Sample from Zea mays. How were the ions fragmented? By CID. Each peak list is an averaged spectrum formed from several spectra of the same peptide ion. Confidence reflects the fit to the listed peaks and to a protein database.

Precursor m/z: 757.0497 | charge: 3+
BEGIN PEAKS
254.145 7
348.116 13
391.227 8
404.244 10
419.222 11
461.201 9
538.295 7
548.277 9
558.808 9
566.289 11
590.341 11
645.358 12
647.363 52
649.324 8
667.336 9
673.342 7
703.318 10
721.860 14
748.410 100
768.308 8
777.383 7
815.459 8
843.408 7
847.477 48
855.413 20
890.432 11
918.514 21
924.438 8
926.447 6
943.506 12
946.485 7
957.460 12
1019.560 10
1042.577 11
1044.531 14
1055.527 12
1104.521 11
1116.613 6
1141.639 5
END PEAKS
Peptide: GTIFFTQEGDGPTAVTGSVSGLK - very high
Modifications: none | Backbone bonds with an ion: 12 of 22 | Protein's organism: Zea mays
Marked peaks:
254.145 b(3)-18
391.227 a(4)
404.244 y(4)
419.222 b(4)
538.295 a(5)
548.277 b(5)-18
558.808 y(12)(2+)
566.289 b(5)
590.341 y(6)
647.363 y(7)
649.324 b(6)-18
667.336 b(6)
673.342 y(15)(2+)
748.410 y(8)
777.383 b(7)-18
843.408 y(18)-18(2+)
847.477 y(9)
918.514 y(10)
924.438 b(8)
1019.560 y(11)
1116.613 y(12)